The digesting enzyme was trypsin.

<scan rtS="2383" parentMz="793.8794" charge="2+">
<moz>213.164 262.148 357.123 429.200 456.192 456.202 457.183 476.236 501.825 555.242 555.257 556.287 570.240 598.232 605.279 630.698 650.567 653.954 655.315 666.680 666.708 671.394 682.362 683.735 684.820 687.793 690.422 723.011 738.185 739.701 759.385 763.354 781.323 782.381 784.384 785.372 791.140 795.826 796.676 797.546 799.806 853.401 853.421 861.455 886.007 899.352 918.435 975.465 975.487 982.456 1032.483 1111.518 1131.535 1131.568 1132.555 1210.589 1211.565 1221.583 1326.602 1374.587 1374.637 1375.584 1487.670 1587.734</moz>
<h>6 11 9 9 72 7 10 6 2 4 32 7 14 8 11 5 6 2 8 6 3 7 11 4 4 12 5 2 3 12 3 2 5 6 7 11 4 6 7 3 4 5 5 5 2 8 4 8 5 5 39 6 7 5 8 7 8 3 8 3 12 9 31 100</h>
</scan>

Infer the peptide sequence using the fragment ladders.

The precursor at m/z 793.8794, charge 2+, has a neutral mass of 1585.744 Da.

y ladder, read from the C-terminal end, beginning with water plus a proton (19.018):
y? 476.236: +457.218 = an open gap
y? 605.279: +129.043 = E
y? 918.435: +313.156 = an open gap
y? 975.465: +57.030 = G
y? 1032.483: +57.018 = G
y? 1131.568: +99.085 = V
y? 1374.587: +243.019 = Y(+79.97)
y? 1487.670: +113.083 = L/I
Difference between MH+ and the last y ion: 99.08 = V

b ions in order from the N-terminus, measured from a proton (1.007):
b? 456.192: +455.185 = an open gap
b? 555.257: +99.065 = V
b? 782.381: +227.124 = a gap that may be A + R, or L/I + N, or Q + V (this step gives no order)
b? 853.421: +71.040 = A
b? 982.456: +129.035 = E
b? 1111.518: +129.062 = E
b? 1210.589: +99.071 = V
Gap from the last b ion to MH+ - H2O: 358.15 = an open gap

Given the precursor mass, the b ion at 782.381 and the y ion at 918.435 break bonds that are 113.06 apart: L/I

These steps get as far as VLY[+79.9663]VGGLAEEV<358.15>, leaving the gaps open. Each L may be isoleucine.

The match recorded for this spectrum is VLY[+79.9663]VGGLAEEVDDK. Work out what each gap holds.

The gap of 358.15 is DDK, calculated 358.149.
Peptide mass: 1585.728 Da (calculated).

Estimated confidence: 99%
Annotation: 357.123: int(LY[+79.9663]), 429.200: int(AEEV), 456.192: b3, 476.236: y4, 555.257: b4, 605.279: y5, 687.793: y12^2, 782.381: b7, 785.372: parent-NH3^2, 853.421: b8, 918.435: y8, 975.465: y9, 982.456: b9, 1032.483: y10, 1111.518: b10, 1131.568: y11, 1210.589: b11, 1374.587: y12, 1487.670: y13